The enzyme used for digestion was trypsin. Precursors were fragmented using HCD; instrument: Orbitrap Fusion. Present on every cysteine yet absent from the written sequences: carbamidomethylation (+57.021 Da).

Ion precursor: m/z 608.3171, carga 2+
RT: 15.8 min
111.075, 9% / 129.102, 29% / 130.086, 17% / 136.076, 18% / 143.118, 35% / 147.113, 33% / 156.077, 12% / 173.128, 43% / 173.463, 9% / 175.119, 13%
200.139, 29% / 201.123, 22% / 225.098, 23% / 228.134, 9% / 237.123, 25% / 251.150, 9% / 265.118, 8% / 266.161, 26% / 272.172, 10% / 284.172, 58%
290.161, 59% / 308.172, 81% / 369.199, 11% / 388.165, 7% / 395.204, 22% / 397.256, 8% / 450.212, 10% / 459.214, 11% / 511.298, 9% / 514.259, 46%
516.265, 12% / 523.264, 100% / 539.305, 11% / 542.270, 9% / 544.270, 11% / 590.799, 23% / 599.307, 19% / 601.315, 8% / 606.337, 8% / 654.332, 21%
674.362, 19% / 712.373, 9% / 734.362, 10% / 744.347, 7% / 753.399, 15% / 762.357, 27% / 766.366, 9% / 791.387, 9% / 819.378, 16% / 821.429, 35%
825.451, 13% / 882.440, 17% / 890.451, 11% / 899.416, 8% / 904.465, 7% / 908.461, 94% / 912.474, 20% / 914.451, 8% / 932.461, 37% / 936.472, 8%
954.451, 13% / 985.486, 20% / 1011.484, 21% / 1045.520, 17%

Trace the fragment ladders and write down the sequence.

Precursor neutral mass is 1214.620 Da (m/z 608.3171, charge state 2+).

The y ions, taken from the C-terminus, build up from water plus a proton (19.018):
y1 147.113: +128.095 = K
y2 284.172: +137.059 = H
y3 397.256: +113.084 = L/I
y4 511.298: +114.042 = N
y5 674.362: +163.064 = Y
y6 821.429: +147.067 = F
y7 908.461: +87.032 = S
y8 1045.520: +137.059 = H
The whole peptide (MH+) lies 170.11 above the last y ion, matching a mass that would fit A + V, or G + L/I

b ions: N-terminus first, starting mass one proton (1.007):
b? 308.172: +307.165 = a gap, left open
b? 395.204: +87.032 = S
b? 542.270: +147.066 = F
b? 819.378: +277.108 = a mass that would fit N + Y
b? 932.461: +113.083 = L/I
From: last b ion; to: whole peptide (MH+ - H2O); difference: 265.16 = a mass that would fit H + K

These singly charged ions give only part of the sequence: <gap 170.11>HSFYNLHK. Mass does not tell L from I, so L stands for either.

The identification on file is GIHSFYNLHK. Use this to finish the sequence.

Gap 170.11 -> GI (170.106)
The whole peptide comes to 1214.620 Da, against 1214.620 measured.

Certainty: 99%
Assignments:
- y8²⁺, 523.264
- y7, 908.461
- b3, 308.172
- b3-H2O, 290.161
- y2, 284.172
- y8-H2O²⁺, 514.259
- b8, 932.461
- a2, 143.118
- y6, 821.429
- y1, 147.113
- y1-H2O, 129.102
- int. NL-CO, 200.139
- y2-H2O, 266.161
- int. HS, 225.098
- b4, 395.204
- y5, 674.362
- prec-H2O²⁺, 599.307
- immonium Y, 136.076
- y8, 1045.520
- y1-NH3, 130.086
- b7, 819.378
- y7-H2O, 890.451
- int. IH, 251.150
- b5, 542.270
- a7, 791.387
- int. NL, 228.134
- y4, 511.298
- y3, 397.256
- b8-H2O, 914.451
- a8, 904.465